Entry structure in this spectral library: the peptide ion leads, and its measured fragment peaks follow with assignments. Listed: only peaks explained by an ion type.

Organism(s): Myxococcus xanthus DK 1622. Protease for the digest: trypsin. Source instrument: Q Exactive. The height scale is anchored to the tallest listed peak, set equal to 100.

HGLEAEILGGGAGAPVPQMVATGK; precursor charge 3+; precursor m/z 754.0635
169.13 32 internal-PV-CO
171.11 6 internal-GL
172.07 9 internal-GGG
186.09 9 internal-GGA
197.13 23 internal-PV
204.13 6 y2
215.14 8 internal-LE-CO
226.12 20 internal-PQ
228.13 16 internal-LGG
243.11 13 internal-GGGA
243.13 8 internal-LE
305.18 7 y3
357.16 11 internal-PQM
375.69 12 b7^2+
376.22 13 y4
416.22 41 y8^2+
432.24 22 b8^2+
456.23 14 internal-VPQM
460.75 20 b9^2+
475.29 8 y5
489.26 27 b10^2+
517.77 40 b11^2+
527.26 8 internal-PQMVA
553.28 19 b12^2+
606.33 10 y6
637.29 32 b6
652.35 8 internal-PVPQMV
722.38 8 a7
732.36 11 b7-H2O
750.38 63 b7
831.44 100 y8
845.45 10 b8-H2O
863.46 35 b8
902.47 6 b9-H2O
920.48 12 b9
930.51 6 y9
977.50 8 b10
1027.56 100 y10
1034.53 25 b11
1105.56 7 b12
1155.62 14 y12
1162.58 16 b13
1233.63 22 b14
ID confidence: 99%

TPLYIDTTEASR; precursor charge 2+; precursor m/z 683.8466
136.08 36 imm. Y
171.11 50 a2
175.12 28 y1
183.15 35 internal-PL-CO
199.11 54 b2
211.15 39 internal-PL
249.16 22 internal-LY-CO
277.16 15 internal-LY
294.18 28 b3-H2O
312.19 58 b3
333.19 13 y3
374.21 22 internal-PLY
447.26 21 a4
462.23 6 y4
475.25 34 b4
563.28 8 y5
633.32 5 y11^2+
664.33 54 y6
674.84 6 prec-H2O^2+
779.35 83 y7
892.44 100 y8
1055.50 97 y9
1168.59 39 y10
ID confidence: 99%

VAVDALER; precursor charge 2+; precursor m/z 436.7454
72.08 100 imm. V
84.05 2 imm. E-H2O
86.10 11 imm. L/I
143.12 38 a2
157.13 10 internal-AL-CO
158.09 1 y1-NH3
171.11 33 b2
175.12 11 y1
185.13 9 internal-AL
187.11 3 internal-VD-CO
215.10 4 internal-VD
270.18 1 b3
286.14 3 internal-AVD
287.14 2 y2-NH3
304.16 2 y2
357.18 1 internal-AVDA
400.22 1 y3-NH3
417.25 3 y3
471.26 1 y4-NH3
488.28 19 y4
603.31 24 y5
702.38 23 y6
773.42 13 y7
ID confidence: 99%